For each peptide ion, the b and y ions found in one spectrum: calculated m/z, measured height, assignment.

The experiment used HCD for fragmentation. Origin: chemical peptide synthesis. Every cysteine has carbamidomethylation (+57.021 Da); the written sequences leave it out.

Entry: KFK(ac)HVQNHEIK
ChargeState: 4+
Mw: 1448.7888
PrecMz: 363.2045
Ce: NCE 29
mz: [924.505,867.468,810.462,768.400,682.404,640.341,595.807,583.335,531.286,526.298,502.767,462.756,446.276,441.239,435.235,434.238,405.735,397.540,389.239,384.704,354.526,341.705,335.514,292.171,276.171,263.653,260.197,228.139,147.113]
intensity: [7,8,3,17,15,23,3,35,23,20,39,18,7,24,13,18,14,8,23,7,4,13,4,14,7,28,59,11,100]
ann: ["b7","y7","b6","y6","b5","y5","b9++","b4","b8++","y4","y8++","b7++","b3","y10+++","b10+++","y7++","b6++","b9+++","y3","y6++","b8+++","b5++","y8+++","b4++","b2","y4++","y2","b5+++","y1"]

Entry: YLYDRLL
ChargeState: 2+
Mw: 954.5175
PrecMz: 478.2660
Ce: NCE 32
mz: [792.461,679.377,516.314,401.287,277.155,132.102]
intensity: [25,100,21,29,10,2]
ann: ["y6","y5","y4","y3","b2","y1"]

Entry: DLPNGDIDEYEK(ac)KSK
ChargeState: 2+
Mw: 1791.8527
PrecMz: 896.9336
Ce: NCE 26
mz: [1564.749,1467.696,1353.653,1296.632,1181.605,1068.521,953.494,839.420,782.878,734.352,612.262,532.345,362.240,234.145,229.118]
intensity: [3,1,4,1,4,4,4,10,100,1,2,1,2,1,1]
ann: ["y13","y12","y11","y10","y9","y8","y7","y14++","y13++","y12++","b6","y4","y3","y2","b2"]

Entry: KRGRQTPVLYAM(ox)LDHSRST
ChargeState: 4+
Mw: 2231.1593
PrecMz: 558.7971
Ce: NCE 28
mz: [709.390,702.317,635.873,600.354,587.290,518.822,450.231,294.148]
intensity: [50,50,100,50,75,50,50,75]
ann: ["b12++","y6","b11++","b10++","y5","b9++","y4","y5++"]

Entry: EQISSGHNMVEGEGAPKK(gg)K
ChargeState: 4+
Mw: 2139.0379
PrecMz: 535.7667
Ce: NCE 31
mz: [1057.564,928.521,885.434,871.500,841.918,798.402,769.891,742.457,728.312,701.361,685.436,665.318,644.340,628.320,614.398,590.625,578.820,561.614,532.603,529.285,517.346,513.596,464.764,436.253,389.251,371.732,343.221,307.703,258.108,147.113]
intensity: [12,20,11,7,9,7,6,33,3,19,10,6,14,28,96,100,15,30,20,22,10,20,24,7,21,28,10,45,27,9]
ann: ["y9","y8","y16++","y7","y15++","y14++","y13++","y6","b14++","y12++","y5","b18+++","y11++","y17+++","y4","y16+++","y10++","y15+++","y14+++","y9++","y3","y13+++","y8++","y7++","y2","y6++","y5++","y4++","b2","y1"]

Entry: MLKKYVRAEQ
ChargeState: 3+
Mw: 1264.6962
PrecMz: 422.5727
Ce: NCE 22
mz: [893.484,765.389,602.326,567.835,560.321,511.293,503.257,501.322,495.799,460.281,447.246,383.198,382.230,373.227,332.696,251.165,245.132,147.076]
intensity: [4,6,7,100,97,70,10,4,5,5,7,5,3,2,4,1,9,26]
ann: ["y7","y6","y5","y9++","b9++","y8++","y4","b4","b8++","b7++","y7++","y6++","b6++","b3","b5++","b4++","b2","y1"]